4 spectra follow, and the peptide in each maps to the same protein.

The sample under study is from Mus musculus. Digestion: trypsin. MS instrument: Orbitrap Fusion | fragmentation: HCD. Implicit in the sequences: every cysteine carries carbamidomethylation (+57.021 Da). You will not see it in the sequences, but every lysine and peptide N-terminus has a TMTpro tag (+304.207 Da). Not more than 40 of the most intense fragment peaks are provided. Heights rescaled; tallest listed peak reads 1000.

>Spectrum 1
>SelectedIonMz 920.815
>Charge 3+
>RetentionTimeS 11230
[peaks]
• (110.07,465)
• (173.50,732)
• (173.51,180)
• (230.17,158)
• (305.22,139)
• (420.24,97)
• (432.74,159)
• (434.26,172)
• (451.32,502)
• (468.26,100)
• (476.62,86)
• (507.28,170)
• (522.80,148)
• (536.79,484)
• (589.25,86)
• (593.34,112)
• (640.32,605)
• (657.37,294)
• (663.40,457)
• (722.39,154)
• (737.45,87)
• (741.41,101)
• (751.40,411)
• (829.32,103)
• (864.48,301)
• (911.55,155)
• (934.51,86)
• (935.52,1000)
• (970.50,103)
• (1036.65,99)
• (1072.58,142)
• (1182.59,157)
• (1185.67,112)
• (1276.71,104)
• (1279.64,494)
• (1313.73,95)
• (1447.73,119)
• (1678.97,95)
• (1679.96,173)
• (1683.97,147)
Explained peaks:
ion	m/z
imm. H	110.07
whole tag	305.22
b1	420.24
y1	451.32
b2	507.28
b7 2+	536.79
b8 2+	593.34
y8 2+	640.32
b9 2+	657.37
y3	663.40
b11 2+	741.41
b4	751.40
b5	864.48
b6	935.52
y5	970.50
b7	1072.58
y7	1182.59
b8	1185.67
y8	1279.64
b9	1313.73
y10	1447.73
Proposed peptide: DSPFIAHIQPAPPDCFPDK, probability 99%

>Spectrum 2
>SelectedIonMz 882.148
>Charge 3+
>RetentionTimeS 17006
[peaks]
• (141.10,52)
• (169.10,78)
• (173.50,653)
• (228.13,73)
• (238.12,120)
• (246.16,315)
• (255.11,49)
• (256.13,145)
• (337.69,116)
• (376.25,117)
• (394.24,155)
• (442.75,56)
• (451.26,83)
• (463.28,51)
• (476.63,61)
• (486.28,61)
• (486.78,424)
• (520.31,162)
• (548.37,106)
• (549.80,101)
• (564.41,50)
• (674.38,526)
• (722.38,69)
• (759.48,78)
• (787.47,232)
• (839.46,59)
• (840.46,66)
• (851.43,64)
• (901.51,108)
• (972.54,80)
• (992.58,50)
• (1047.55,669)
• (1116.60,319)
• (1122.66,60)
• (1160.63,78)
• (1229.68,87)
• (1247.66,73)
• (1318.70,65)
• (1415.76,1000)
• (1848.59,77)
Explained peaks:
ion	m/z
internal-PA-CO	141.10
internal-PA	169.10
internal-LN	228.13
internal-PAS-H2O	238.12
y2	246.16
internal-PAS	256.13
b1	376.25
b2	463.28
b3	520.31
b5	674.38
y6	722.38
a6	759.48
b6	787.47
y7	851.43
b7	901.51
b8	972.54
y9	1047.55
b10	1116.60
y10	1160.63
b11	1229.68
y11	1247.66
y12	1318.70
y13	1415.76
Proposed peptide: ASGPGLNASGIPASLPVEFTIDAR, probability 99%

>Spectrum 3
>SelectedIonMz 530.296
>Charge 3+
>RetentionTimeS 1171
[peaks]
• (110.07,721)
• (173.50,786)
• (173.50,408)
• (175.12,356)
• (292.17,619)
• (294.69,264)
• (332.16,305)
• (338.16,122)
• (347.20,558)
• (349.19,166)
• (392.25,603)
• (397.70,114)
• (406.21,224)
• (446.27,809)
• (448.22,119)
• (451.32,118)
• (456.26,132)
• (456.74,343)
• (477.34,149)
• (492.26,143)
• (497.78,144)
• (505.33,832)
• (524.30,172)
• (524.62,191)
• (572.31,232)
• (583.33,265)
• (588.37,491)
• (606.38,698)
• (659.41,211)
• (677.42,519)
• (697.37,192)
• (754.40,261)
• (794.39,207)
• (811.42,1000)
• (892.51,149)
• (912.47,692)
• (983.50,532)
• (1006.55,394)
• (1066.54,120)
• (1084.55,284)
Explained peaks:
ion	m/z
imm. H	110.07
y1	175.12
y5 2+	292.17
y3	347.20
y6 2+	349.19
b1	392.25
y8-NH3 2+	397.70
y8 2+	406.21
y4	446.27
y9-NH3 2+	448.22
y9 2+	456.74
a2	477.34
y10 2+	492.26
b2	505.33
precursor-H2O 3+	524.30
precursor-NH3 3+	524.62
b9 2+	572.31
y5	583.33
b3-H2O	588.37
b3	606.38
b4-H2O	659.41
b4	677.42
y6	697.37
y7	754.40
y8-NH3	794.39
y8	811.42
b7	892.51
y9	912.47
y10	983.50
b8	1006.55
y11-H2O	1066.54
y11	1084.55
Proposed peptide: SLTATGGNHVTAR, probability 99%

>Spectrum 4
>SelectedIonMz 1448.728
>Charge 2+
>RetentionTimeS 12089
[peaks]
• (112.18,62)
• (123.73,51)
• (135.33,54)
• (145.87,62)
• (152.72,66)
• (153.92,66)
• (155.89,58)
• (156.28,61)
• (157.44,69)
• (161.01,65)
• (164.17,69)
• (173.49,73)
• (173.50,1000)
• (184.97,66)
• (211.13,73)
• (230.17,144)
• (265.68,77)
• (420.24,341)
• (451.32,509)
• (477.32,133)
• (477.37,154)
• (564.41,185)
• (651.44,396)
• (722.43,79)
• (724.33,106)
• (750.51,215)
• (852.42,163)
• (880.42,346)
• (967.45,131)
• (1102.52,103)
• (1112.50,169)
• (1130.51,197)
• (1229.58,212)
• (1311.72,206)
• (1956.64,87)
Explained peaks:
ion	m/z
b1	420.24
y1	451.32
y2	564.41
y3	651.44
b4	724.33
y4	750.51
a6	852.42
b6	880.42
b7	967.45
a8	1102.52
b8-H2O	1112.50
b8	1130.51
b9	1229.58
y9	1311.72
Proposed peptide: DGSCGVSYVVQEPGDYEVSIK, probability 99%

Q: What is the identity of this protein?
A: Filamin-C (Flnc, Q8VHX6).